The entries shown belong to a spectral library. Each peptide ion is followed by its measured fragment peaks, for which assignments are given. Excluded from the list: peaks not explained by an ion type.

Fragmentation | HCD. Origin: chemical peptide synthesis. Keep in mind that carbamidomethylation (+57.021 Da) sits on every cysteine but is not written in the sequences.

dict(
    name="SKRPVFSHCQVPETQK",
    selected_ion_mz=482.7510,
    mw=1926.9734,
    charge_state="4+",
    mz=[129.10, 147.11, 301.66, 376.22, 409.87, 442.90, 470.26, 478.25, 478.50, 478.75, 495.24, 505.26, 550.28, 571.62, 584.31, 602.31, 614.31, 663.84, 680.82, 701.38],
    intensity=[1313, 665, 2650, 752, 6764, 3418, 1616, 1604, 2626, 2046, 787, 509, 664, 571, 338, 10000, 6606, 3153, 367, 637],
    label=["y1-H2O", "y1", "y5^2", "y3", "b10^3", "b11^3", "b8^2", "p-H2O^4", "p-NH3^4", "p-NH3^4 13C", "y8^2", "y4", "b9^2", "y14^3", "y5-H2O", "y5", "b10^2", "b11^2", "y11^2", "y6"]
)
Confidence: very high

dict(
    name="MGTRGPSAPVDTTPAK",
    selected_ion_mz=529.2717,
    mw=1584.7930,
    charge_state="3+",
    mz=[129.10, 147.11, 169.13, 197.13, 312.16, 315.20, 335.16, 370.68, 379.68, 405.72, 414.73, 416.25, 419.21, 428.21, 450.25, 477.74, 514.25, 517.30, 523.27, 535.26, 632.33, 669.31, 687.32, 699.37, 718.88, 727.88, 730.37, 731.39, 740.35, 758.36, 828.45],
    intensity=[934, 490, 897, 505, 436, 1102, 208, 430, 840, 352, 10000, 269, 575, 1538, 368, 177, 193, 872, 348, 216, 4153, 264, 675, 491, 262, 3669, 1236, 2145, 459, 7720, 3401],
    label=["y1-H2O", "y1", "int(PV-CO)", "int(PV)", "int(PVD)", "y3", "b7-H2O^2", "b8-H2O^2", "b8^2", "y8-H2O^2", "y8^2", "y4", "b9-H2O^2", "b9^2", "y9^2", "b10^2", "int(PVDTT)", "y5", "p-H2O^3", "b11^2", "y6", "b7-H2O", "b7", "y14^2", "y15-H2O^2", "y15^2", "a8", "y7", "b8-H2O", "b8", "y8"]
)
Confidence: very high